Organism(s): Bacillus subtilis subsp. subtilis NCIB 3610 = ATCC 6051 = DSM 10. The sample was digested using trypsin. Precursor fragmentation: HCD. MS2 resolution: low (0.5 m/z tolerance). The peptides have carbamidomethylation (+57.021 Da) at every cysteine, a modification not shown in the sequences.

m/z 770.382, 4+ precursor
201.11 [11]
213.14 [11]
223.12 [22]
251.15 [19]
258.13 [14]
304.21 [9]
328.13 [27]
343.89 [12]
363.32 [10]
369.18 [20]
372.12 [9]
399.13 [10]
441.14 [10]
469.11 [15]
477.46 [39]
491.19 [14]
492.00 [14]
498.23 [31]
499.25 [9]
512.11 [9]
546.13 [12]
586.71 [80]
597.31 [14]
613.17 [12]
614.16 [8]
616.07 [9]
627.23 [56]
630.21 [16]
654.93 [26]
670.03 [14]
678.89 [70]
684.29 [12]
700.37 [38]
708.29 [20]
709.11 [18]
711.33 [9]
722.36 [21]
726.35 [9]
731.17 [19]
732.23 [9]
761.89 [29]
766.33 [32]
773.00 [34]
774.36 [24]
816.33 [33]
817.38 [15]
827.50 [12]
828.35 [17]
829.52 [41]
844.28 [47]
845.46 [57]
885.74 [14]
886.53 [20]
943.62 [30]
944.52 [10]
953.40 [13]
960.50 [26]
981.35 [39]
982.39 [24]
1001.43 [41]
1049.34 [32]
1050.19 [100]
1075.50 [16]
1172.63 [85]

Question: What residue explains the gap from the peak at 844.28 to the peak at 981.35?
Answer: With a residue mass of 137.06, histidine (H) matches the gap of 137.07.

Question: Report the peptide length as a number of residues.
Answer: Its length is 26 residues.

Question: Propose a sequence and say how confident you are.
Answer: [Gln->pyro-Glu]-QGYRENLHPDDLIEGYRELLADSVHR
Reliability: 0.99

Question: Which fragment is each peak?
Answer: 498.23: y4, 613.17: y5, 684.29: y6, 708.29: y12^2, 773.00: y13^2, 829.52: y14^2, 943.62: y16^2, 1001.43: y17^2, 1049.34: y18^2, 700.37: y18^3, 731.17: b6, 844.28: b7, 981.35: b8, 491.19: b8^2, 597.31: b10^2, 654.93: b11^2, 711.33: b12^2, 953.40: a8, 499.25: y4 isotope, 732.23: b6 isotope, 982.39: b8 isotope